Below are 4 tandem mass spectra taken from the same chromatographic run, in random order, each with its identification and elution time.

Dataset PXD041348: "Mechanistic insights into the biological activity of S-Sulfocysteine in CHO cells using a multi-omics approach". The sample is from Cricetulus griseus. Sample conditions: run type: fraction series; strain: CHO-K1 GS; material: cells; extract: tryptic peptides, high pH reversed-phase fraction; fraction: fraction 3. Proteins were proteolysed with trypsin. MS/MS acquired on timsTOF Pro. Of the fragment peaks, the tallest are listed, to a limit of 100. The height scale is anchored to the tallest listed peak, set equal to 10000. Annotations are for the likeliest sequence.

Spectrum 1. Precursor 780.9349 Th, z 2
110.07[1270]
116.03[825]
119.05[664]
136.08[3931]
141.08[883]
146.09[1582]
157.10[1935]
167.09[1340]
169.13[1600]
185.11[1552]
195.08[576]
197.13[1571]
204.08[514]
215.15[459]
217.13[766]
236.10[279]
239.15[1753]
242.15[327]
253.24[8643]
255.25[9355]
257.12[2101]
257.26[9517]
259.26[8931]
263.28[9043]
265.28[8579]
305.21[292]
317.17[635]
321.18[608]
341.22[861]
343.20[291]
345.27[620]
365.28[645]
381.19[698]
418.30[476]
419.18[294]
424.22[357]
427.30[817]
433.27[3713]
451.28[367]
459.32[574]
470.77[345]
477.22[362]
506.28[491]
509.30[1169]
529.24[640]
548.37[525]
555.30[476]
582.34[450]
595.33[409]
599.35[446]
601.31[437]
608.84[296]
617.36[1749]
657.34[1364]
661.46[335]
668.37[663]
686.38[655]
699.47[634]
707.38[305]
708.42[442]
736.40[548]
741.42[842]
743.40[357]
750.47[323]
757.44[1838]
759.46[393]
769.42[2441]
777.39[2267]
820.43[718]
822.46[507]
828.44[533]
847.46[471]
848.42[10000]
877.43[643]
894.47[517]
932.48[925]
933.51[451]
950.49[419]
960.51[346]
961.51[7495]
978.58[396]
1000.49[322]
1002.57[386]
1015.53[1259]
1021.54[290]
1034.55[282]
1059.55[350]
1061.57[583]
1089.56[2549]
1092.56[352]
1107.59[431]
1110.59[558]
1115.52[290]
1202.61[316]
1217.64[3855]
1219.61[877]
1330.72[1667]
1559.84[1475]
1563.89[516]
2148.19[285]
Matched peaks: 341.22: internal QLV; 433.27: b1; 529.24: internal PSC(+57.02)AL; 599.35: b3-H2O; 617.36: b3; 777.39: b4; 820.43: a5; 848.42: b5; 961.51: b6; 1061.57: a7; 1089.56: b7; 1110.59: y10-H2O; 1217.64: b8; 1330.72: b9
Interpretation: (+304.21)-QPSC(+57.02)ALQQLVL
Certainty: 98%
Recorded at 142.8 min

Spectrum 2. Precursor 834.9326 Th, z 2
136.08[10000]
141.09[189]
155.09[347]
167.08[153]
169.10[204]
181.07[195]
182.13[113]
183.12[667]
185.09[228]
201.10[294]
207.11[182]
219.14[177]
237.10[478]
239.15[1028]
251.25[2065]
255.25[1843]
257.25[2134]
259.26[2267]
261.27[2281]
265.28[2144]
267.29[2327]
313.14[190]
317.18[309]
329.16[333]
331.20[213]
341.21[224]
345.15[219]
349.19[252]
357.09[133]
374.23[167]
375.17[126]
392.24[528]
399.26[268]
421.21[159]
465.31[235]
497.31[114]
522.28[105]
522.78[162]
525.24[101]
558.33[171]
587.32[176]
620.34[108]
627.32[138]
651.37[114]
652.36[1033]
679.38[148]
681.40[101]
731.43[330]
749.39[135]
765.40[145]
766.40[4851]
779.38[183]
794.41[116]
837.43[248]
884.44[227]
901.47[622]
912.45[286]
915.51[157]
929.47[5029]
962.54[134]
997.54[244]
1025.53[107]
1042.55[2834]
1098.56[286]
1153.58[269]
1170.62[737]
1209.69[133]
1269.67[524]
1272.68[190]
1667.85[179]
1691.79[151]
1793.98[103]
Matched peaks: 136.08: Imm-Y; 329.16: y2; 375.17: internal PYN; 392.24: b1; 627.32: y5; 652.36: b3; 749.39: b4-NH3; 766.40: b4; 901.47: a5; 912.45: b5-NH3; 929.47: b5; 1025.53: b6-NH3; 1042.55: b6; 1153.58: b7-NH3; 1170.62: b7; 1269.67: b8
Interpretation: (+304.21)-SPYNYLQVAYF
Certainty: 99%
Recorded at 162.6 min

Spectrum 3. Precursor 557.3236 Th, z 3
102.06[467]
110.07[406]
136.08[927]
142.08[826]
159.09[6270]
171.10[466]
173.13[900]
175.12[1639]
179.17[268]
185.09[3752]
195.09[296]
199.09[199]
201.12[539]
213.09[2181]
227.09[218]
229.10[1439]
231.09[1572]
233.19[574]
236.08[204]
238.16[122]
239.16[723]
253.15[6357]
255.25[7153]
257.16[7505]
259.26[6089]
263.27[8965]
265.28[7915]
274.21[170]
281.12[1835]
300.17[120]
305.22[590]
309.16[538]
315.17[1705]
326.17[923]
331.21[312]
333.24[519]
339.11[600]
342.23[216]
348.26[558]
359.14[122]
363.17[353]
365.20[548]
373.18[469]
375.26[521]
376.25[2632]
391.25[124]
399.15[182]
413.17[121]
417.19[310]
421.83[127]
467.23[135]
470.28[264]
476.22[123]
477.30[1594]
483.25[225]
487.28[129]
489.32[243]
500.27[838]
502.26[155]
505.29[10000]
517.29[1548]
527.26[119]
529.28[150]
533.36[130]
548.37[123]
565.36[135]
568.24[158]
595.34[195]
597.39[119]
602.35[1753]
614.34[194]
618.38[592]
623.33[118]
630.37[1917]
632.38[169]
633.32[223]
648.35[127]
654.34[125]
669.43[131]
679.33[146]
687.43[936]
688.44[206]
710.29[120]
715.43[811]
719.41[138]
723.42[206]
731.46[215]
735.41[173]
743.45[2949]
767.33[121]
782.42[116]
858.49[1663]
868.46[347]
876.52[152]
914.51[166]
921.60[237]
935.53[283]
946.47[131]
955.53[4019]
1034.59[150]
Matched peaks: 102.06: Imm-E; 159.09: Imm-W; 175.12: y1; 257.16: y2-NH3; 305.22: cleaved tag; 331.21: y3; 348.26: a1; 376.25: b1; 477.30: a2; 487.28: b2-H2O; 500.27: y4-NH3; 505.29: b2; 517.29: y4; 602.35: b3; 630.37: y5; 715.43: b4; 743.45: y6; 858.49: y7; 955.53: y8
Interpretation: (+304.21)-AEPIPDILWGVR
Certainty: 99%
Recorded at 150.4 min

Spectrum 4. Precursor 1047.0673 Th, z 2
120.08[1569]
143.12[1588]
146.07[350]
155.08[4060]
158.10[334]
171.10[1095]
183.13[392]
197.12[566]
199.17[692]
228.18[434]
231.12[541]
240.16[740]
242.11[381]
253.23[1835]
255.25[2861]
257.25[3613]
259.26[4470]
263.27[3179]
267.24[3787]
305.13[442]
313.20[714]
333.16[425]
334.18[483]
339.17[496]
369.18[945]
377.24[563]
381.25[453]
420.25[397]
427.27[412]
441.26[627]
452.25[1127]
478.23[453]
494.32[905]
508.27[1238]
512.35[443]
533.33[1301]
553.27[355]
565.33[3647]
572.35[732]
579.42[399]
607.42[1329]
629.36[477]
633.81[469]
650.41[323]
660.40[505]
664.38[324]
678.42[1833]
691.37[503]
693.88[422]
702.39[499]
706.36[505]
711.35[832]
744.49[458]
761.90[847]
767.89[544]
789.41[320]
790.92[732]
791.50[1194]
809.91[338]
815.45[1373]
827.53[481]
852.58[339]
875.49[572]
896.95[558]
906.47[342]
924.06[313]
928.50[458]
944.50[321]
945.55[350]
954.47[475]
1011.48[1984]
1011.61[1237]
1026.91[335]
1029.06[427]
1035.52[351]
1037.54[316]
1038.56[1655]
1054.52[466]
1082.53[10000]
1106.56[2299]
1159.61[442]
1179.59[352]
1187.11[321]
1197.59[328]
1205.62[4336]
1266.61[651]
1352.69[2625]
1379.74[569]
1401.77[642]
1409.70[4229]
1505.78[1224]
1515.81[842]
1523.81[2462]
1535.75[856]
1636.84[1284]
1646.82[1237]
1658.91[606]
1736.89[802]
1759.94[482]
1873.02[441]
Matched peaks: 120.08: Imm-F; 827.53: y8; 954.47: b5; 1011.48: b6; 1011.61: y10; 1038.56: parent-NH3++; 1082.53: b7; 1179.59: b8; 1266.61: b9; 1759.94: b14; 1873.02: b15
Interpretation: (+304.21)-FMENQGAPSPGLLILTT
Certainty: 98%
Recorded at 169.3 min